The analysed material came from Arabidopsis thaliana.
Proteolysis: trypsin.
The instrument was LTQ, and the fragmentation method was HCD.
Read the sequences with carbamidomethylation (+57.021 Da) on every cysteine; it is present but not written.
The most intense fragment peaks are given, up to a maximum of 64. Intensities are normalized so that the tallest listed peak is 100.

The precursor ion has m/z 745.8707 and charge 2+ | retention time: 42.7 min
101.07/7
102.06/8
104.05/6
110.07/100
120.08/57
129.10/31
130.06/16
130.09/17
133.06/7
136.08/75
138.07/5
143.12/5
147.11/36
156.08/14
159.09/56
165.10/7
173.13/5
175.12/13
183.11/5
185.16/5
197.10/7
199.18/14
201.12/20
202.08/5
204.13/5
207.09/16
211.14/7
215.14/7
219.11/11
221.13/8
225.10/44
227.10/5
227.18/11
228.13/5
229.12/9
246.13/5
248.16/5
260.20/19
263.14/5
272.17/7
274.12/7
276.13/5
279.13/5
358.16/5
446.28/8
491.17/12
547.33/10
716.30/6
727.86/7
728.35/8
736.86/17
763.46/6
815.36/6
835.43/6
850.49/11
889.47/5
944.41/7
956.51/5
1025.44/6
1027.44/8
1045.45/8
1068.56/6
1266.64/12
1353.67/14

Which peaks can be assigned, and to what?
102.06 imm. E, 110.07 imm. H, 120.08 imm. F, 129.10 y1-18, 130.09 y1-17, 147.11 y1, 159.09 imm. W, 197.10 a2, 201.12 int VE-28, 207.09 b2-18, 225.10 b2, 229.12 int VE, 260.20 y2, 446.28 y3, 547.33 y4, 716.30 b6, 736.86 parent-18(2+), 815.36 b7, 889.47 y7, 944.41 b8, 1027.44 b9-18, 1045.45 b9, 1266.64 y10, 1353.67 y11

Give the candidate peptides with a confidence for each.
HSTFENVETWLK
Match confidence: 99%
Other candidates: none close